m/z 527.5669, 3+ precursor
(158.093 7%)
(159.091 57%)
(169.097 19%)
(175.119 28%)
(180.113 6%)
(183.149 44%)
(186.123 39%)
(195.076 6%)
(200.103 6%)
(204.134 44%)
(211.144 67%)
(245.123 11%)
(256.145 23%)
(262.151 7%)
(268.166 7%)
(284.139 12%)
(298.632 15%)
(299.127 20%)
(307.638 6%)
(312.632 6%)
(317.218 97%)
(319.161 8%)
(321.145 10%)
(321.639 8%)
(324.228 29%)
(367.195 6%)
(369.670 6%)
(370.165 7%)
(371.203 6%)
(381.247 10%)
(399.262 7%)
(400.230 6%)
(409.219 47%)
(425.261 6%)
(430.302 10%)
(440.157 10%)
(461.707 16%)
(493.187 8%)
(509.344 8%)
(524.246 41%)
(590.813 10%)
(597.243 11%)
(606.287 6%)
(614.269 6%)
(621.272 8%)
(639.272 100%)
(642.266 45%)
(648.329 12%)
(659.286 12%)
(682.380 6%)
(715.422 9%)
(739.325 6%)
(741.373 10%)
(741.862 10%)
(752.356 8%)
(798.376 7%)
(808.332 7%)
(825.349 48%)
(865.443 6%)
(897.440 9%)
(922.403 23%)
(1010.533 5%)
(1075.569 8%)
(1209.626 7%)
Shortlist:
1) QC(+57.02)K(+57.02)ANPWDDFSR	0.65
2) (+57.02)-QC(+57.02)KANPWDDFSR	0.05
The peaks do not settle the modification site.
Precursor neutral mass: 1579.679 Da
Peak assignments under the best match: 158.09 y1-NH3, 159.09 imm W, 175.12 y1, 245.12 y2-NH3, 256.15 internal PW-CO, 262.15 y2, 284.14 internal PW, 321.15 b5-H2O^2+, 321.64 b5-NH3^2+, 369.67 b6-H2O^2+, 370.17 b6-NH3^2+, 371.20 internal K(+57.02)AN, 409.22 y3, 461.71 y7^2+, 524.25 y4, 639.27 y5, 642.27 b5-NH3, 659.29 b5, 739.33 b6-NH3, 808.33 y6-NH3, 825.35 y6, 922.40 y7

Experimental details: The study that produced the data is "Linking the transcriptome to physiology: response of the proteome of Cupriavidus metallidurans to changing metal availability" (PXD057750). The analysed material came from Cupriavidus metallidurans CH34. The sample: medium: Tris-buffered mineral salt medium with sodium gluconate. The proteins were cleaved with trypsin. Precursors were fragmented using HCD; instrument: Orbitrap Exploris 480.